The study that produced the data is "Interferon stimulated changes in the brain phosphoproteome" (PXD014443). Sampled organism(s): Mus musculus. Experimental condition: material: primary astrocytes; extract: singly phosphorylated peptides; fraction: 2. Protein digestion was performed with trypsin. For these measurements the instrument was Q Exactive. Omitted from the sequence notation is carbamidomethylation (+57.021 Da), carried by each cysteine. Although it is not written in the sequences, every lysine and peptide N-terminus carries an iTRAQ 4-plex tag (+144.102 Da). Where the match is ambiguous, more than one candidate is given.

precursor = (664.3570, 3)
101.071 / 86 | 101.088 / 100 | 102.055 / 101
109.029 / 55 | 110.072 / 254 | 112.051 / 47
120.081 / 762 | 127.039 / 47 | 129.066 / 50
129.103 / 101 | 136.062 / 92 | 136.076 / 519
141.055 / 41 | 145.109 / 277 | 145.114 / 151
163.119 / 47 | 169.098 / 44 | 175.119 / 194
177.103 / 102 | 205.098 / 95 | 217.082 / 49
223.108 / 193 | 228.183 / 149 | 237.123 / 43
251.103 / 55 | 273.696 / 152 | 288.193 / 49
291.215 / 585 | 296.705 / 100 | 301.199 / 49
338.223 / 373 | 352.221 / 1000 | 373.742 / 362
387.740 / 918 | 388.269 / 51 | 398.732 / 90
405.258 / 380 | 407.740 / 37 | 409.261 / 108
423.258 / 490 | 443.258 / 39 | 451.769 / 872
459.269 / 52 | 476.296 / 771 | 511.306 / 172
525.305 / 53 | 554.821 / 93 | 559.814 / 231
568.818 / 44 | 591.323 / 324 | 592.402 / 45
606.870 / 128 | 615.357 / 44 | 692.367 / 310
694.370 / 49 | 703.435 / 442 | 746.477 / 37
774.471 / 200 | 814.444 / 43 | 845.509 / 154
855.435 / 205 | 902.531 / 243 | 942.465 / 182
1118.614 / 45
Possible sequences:
#1 KTGQAAGFSYTDANK [secure, 99%]
Formula: C79[13C]9H139N22[15N]3O27 | Calculated mass: 1990.0485 Da | Explained intensity: 74% | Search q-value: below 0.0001 | Species: Mus musculus | Neutral mass: 1990.049 Da | Order not shown by the fragments: K1-G3
Fragment matches: 291.215 = y1, 405.258 = y2, 476.296 = y3, 591.323 = y4, 692.367 = y5, 855.435 = y6, 942.465 = y7, 288.193 = b3++, 703.435 = b4, 352.221 = b4++, 774.471 = b5, 387.740 = b5++, 845.509 = b6, 423.258 = b6++, 902.531 = b7, 451.769 = b7++, 525.305 = b8++, 568.818 = b9++, 459.269 = y3-NH3, 443.258 = b7-NH3++, 1118.614 = b9-H2O, 559.814 = b9-H2O++, 746.477 = a5, 129.066 = internal-AG, 177.103 = internal-GF-CO, 205.098 = internal-GF, 217.082 = internal-TD, 223.108 = internal-SY-CO, 251.103 = internal-SY, 101.071 = imm. Q, 120.081 = imm. F, 136.076 = imm. Y, 145.109 = tag ion